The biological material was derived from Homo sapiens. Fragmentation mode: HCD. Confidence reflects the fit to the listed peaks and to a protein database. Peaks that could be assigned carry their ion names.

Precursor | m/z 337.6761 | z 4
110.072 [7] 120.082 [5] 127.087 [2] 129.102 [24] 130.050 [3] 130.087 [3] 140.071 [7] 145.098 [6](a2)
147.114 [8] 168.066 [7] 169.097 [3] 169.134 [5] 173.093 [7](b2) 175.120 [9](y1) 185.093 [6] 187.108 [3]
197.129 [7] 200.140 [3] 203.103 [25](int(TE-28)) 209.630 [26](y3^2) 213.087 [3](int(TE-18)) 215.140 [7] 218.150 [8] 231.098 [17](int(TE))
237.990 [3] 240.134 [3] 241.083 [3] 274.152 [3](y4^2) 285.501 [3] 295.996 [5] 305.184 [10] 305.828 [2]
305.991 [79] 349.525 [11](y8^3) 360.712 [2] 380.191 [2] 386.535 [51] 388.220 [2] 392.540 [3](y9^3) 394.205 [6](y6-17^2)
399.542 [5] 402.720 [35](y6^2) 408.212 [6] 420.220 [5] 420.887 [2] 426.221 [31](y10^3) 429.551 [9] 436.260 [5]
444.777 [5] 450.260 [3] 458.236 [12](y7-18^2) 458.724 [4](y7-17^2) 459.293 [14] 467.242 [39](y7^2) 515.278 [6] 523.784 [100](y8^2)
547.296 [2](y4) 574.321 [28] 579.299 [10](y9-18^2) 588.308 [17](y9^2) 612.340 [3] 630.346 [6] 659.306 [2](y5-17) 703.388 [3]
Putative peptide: ATELEKEESRR, 0.99
Modified residues: none
Chemical formula: C54H94N18O22
Calculated mass: 1346.6790 Da
Precursor error: -2.7 ppm
Matched intensity: 49%
Backbone bonds with an ion: 8 of 10
Source protein: Troponin I, fast skeletal muscle (TNNI2, P48788)
Residues: 27-37
Protein's organism: Homo sapiens
Measured neutral mass: 1346.675 Da
Residues the ladder does not order: K6-E7, S9-R10